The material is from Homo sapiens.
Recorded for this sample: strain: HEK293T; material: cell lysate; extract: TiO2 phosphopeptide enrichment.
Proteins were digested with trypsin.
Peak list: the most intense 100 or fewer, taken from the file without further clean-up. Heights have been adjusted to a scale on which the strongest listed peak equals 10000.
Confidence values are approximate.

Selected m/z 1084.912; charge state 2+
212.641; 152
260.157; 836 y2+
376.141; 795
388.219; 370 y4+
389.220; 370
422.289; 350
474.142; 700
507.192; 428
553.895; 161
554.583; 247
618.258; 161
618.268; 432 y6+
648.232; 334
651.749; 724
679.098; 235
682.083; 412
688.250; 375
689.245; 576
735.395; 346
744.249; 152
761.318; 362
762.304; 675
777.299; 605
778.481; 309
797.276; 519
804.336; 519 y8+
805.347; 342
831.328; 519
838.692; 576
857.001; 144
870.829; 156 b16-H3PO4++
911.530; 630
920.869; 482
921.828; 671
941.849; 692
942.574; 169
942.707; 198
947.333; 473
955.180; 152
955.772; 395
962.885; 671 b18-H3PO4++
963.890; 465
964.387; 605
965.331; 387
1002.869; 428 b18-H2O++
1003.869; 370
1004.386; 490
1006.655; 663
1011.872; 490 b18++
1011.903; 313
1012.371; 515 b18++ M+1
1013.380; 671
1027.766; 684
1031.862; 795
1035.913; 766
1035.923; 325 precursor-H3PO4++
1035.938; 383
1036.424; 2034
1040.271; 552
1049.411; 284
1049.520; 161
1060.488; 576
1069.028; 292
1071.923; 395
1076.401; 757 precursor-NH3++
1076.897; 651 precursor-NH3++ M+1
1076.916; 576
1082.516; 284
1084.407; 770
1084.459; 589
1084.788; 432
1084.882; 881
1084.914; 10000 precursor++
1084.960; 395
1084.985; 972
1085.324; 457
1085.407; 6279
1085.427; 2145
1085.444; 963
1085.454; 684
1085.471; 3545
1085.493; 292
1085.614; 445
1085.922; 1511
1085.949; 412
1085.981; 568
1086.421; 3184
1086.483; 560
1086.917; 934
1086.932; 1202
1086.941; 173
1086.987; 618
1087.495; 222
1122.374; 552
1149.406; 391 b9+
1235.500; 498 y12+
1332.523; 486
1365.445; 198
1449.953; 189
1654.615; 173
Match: S(+79.97)EEELEHSQDTDADDGALQ
Assignment confidence: 0.75
Alternative assignments: SEEELEHS(+79.97)QDTDADDGALQ [0.20]
Species: Homo sapiens | Precursor neutral mass: 2167.809 Da